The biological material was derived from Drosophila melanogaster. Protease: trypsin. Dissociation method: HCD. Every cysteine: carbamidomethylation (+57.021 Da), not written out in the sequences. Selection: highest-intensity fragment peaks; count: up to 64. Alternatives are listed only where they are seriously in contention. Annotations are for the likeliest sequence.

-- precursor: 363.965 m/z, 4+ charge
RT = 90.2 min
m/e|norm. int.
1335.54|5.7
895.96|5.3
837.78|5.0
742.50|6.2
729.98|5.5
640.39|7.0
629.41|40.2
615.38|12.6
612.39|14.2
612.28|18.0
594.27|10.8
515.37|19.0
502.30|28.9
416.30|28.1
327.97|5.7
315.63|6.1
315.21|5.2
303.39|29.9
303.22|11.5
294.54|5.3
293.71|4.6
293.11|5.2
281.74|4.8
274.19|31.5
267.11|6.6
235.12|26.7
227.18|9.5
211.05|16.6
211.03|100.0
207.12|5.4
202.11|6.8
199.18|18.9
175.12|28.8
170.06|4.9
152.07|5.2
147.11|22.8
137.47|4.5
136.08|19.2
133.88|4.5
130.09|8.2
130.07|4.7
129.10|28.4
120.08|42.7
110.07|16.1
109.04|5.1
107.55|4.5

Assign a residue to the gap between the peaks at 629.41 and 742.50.
Gap 113.09: leucine or isoleucine (L/I), residue mass 113.08.

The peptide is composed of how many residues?
12 residues in total.

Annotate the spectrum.
175.12 -> y1, 303.22 -> y2, 416.30 -> y3, 515.37 -> y4, 629.41 -> y5, 315.21 -> y5(2+), 742.50 -> y6, 612.39 -> y5-NH3, 612.28 -> internal PHETF, 110.07 -> H immonium, 120.08 -> F immonium

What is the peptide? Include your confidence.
{"VPHETFINVLKR": "secure, 99%"}